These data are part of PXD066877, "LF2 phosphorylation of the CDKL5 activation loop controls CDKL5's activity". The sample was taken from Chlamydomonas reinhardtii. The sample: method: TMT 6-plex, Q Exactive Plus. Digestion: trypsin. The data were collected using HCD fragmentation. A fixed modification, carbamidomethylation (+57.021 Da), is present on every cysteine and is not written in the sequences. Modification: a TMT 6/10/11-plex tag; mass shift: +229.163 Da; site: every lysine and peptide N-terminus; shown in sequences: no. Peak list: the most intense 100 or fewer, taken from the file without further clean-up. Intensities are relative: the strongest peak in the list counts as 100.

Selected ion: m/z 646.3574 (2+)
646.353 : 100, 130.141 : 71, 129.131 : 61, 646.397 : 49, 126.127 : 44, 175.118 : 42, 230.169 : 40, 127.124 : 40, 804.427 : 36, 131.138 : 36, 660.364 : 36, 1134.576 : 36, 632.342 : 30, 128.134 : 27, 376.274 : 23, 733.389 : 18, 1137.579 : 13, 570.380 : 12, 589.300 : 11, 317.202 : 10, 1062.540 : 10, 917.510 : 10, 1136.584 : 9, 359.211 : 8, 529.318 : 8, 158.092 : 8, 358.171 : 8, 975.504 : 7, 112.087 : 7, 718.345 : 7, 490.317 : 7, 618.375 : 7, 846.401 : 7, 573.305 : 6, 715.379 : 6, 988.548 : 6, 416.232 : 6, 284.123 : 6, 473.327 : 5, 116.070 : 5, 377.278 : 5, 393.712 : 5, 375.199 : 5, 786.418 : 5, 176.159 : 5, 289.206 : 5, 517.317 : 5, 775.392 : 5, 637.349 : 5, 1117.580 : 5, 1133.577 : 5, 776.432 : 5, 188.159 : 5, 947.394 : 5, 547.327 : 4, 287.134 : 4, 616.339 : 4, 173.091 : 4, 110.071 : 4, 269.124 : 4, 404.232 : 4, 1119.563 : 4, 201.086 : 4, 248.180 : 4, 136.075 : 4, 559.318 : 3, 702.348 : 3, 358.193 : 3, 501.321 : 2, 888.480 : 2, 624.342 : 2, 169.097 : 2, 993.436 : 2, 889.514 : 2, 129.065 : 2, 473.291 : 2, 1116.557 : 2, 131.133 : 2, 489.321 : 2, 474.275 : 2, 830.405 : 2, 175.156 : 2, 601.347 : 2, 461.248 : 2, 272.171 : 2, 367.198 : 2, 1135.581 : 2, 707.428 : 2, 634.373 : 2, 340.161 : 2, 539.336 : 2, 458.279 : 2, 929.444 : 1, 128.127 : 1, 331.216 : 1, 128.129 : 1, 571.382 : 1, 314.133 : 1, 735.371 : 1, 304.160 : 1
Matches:
1) SSLDTAIAER [99%]
Calculated monoisotopic mass: 1290.6982 Da
Precursor mass error: +1.6 ppm
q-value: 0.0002
Marked peaks: immonium R-NH3 (112.087), reporter ion (126.127), reporter ion (127.124), reporter ion (128.127), reporter ion (128.129), reporter ion (128.134), reporter ion (129.131), reporter ion (130.141), reporter ion (131.133), reporter ion (131.138), y1-NH3+ (158.092), internal-TA (173.091), y1+ (175.118), internal-AE (201.086), tag ion (230.169), y2-NH3+ (287.134), a1+ (289.206), y2+ (304.160), b1+ (317.202), y3-NH3+ (358.171), y3+ (375.199), b2+ (404.232), a3+ (489.321), b3+ (517.317), y5+ (559.318), b4+ (632.342), precursor-H2O++ (637.349), precursor++ (646.353), y6+ (660.364), b5-H2O+ (715.379), b5+ (733.389), y7+ (775.392), a6+ (776.432), b6-H2O+ (786.418), b6+ (804.427), y8+ (888.480), a7+ (889.514), b7+ (917.510), y9+ (975.504), b8+ (988.548), b9+ (1117.580)